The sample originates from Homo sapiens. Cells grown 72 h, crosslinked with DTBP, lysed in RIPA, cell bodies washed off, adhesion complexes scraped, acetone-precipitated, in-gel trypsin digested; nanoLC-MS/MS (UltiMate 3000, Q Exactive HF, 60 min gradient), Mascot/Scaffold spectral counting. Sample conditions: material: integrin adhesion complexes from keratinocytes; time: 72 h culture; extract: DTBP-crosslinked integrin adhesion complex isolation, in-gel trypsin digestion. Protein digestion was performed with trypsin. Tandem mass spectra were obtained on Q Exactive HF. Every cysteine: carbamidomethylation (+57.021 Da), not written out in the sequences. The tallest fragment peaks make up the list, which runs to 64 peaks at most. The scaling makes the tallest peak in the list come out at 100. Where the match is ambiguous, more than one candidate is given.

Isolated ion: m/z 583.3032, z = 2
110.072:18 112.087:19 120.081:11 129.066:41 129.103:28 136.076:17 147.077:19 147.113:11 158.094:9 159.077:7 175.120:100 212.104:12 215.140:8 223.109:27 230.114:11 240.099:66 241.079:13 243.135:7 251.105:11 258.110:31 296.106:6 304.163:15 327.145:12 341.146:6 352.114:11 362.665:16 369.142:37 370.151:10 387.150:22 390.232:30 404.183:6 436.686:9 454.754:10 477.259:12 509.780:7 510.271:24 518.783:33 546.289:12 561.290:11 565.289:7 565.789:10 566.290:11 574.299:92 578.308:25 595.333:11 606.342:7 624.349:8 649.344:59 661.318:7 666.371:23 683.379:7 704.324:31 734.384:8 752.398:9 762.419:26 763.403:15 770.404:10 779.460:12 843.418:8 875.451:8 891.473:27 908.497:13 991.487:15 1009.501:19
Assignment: EQEIATYRR (0.99)
Chemical formula: C49H80N16O17 | Explained intensity: 59% | Bonds covered: 6 of 8 | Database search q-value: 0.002 | Measured neutral mass: 1164.592 Da | Peptide ends: one end was not made by the enzyme
Fragment annotation: 175.120 y1 | 574.299 p-H2O++ | 240.099 b2-H2O | 649.344 y5-NH3 | 369.142 b3-H2O | 518.783 y8++ | 258.110 b2 | 390.232 y6++ | 891.473 y7-NH3 | 578.308 y4-NH3 | 510.271 y8-NH3++ | 666.371 y5 | 387.150 b3 | 112.087 immonium R-NH3 | 136.076 immonium Y | 991.487 b8 | 908.497 y7 | 477.259 y3-NH3 | 779.460 y6 | 595.333 y4 | 230.114 a2 | 454.754 y7++ | 158.094 y1-NH3 | 215.140 internal EI-CO | 509.780 y8-H2O++ | 243.135 internal EI